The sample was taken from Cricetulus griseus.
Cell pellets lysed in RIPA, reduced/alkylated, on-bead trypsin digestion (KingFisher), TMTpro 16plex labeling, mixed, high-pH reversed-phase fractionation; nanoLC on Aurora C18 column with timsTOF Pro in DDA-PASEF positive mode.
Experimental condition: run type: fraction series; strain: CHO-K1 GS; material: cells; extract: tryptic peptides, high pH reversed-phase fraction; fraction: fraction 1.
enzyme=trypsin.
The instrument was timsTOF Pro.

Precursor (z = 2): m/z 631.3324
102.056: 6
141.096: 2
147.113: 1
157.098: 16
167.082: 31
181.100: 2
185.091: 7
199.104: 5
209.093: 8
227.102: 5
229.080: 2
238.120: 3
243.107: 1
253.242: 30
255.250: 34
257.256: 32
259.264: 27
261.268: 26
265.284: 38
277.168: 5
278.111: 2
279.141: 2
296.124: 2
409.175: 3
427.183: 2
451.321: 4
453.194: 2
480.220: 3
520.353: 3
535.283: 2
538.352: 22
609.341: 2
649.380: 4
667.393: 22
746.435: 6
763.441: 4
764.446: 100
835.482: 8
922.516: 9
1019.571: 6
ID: [+42.0106]-AEPSAPESK[+304.2071]
Confidence in the match: almost certain
Modified residues: acetylation on the N-terminus and a TMTpro tag on K9
Calculated monoisotopic mass: 1260.6522 Da
Error: -1.6 ppm
Backbone bonds with an ion: 7 of 8
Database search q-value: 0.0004
Measured neutral mass: 1260.650 Da
Assignments: 451.321 y1, 538.352 y2, 667.393 y3, 764.446 y4, 835.482 y5, 922.516 y6, 1019.571 y7, 427.183 b4, 649.380 y3-H2O, 746.435 y4-H2O, 409.175 b4-H2O, 102.056 Imm-E